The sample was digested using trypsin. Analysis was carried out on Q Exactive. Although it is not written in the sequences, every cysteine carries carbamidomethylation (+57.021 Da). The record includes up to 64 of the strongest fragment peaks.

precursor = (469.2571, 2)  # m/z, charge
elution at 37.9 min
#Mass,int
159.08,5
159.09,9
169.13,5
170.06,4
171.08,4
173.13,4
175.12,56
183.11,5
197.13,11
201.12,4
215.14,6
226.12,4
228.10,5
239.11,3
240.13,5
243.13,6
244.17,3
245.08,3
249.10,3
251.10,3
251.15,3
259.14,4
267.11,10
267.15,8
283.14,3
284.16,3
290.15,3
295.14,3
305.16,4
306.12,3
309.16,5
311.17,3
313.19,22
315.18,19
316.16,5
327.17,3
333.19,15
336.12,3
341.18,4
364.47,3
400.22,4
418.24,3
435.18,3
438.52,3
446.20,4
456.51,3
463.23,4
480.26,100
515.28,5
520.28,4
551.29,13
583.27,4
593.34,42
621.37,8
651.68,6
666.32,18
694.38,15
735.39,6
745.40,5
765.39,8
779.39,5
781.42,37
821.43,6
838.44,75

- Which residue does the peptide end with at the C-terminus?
  R = arginine.

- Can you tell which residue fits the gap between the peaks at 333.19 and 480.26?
  A residue mass of 147.07, that of phenylalanine (F), matches the observed gap of 147.07.

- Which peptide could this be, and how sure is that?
  VGSTIFGTR
Reliability: very strong

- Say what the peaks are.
  159.08 int. GT; 175.12 y1; 197.13 int. TI-H2O; 215.14 int. TI; 226.12 b3-H2O; 259.14 y2-NH3; 315.18 y3-H2O; 316.16 y3-NH3; 327.17 b4-H2O; 333.19 y3; 463.23 y4-NH3; 480.26 y4; 593.34 y5; 694.38 y6; 781.42 y7; 838.44 y8

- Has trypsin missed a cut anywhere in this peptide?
  There are none.

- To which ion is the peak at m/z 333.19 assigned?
  m/z 333.19 is y3: the last 3 residues (GTR), charge 1+.

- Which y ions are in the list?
  y1, y3, y4, y5, y6, y7 and y8.